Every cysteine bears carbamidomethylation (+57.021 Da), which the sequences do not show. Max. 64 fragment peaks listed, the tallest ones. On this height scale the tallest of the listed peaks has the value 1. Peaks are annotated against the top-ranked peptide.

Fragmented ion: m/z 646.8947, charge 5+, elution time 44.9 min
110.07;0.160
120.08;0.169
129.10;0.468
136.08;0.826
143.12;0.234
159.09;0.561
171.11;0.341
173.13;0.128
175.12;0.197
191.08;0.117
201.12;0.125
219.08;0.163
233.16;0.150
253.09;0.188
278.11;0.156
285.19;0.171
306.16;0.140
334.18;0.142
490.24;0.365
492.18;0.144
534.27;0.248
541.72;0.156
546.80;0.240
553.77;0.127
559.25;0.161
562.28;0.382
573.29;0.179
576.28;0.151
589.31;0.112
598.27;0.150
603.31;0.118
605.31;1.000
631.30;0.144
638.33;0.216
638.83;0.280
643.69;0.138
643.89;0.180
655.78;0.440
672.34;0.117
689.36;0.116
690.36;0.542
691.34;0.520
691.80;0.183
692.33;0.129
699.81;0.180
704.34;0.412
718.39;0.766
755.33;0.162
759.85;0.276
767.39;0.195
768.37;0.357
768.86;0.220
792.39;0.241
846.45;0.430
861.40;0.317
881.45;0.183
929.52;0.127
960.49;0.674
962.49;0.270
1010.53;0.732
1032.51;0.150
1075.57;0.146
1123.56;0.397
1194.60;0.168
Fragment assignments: 175.12 [y1 +R], 573.29 [y9++], 704.34 [y11++ +FD], 768.37 [y12++ +Q], 861.40 [y13++ +W], 253.09 [b2 +DH], 492.18 [b8++], 541.72 [b9++ +V], 598.27 [b10++ +L], 655.78 [b11++ +D], 755.33 [b13++ +AQ], 759.85 [y12-NH3++], 110.07 [immonium H], 120.08 [immonium F], 136.08 [immonium Y], 159.09 [immonium W]
Likeliest peptide: DHM(ox)VTMHDVLDAQWQFDHNKDEAYLR - 0.50; else DHMVTM(ox)HDVLDAQWQFDHNKDEAYLR - 0.40
These differ only in where the modification sits.
Measured neutral mass: 3229.437 Da
Looks chimeric with: VAYNQIADIMR/2 at m/z 647.34, with 171.11 [b2], 306.16 [y2], 334.18 [b3], 534.27 [y4], 576.28 [b5], 605.31 [y5], 689.36 [b6], 718.39 [y6], 846.45 [y7], 960.49 [y8], 1123.56 [y9], 1194.60 [y10]

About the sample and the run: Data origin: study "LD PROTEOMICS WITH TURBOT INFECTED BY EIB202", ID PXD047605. The sample is from Scophthalmus maximus. The digest was prepared with trypsin. The measurements used Q Exactive HF as the mass spectrometer and HCD for fragmentation.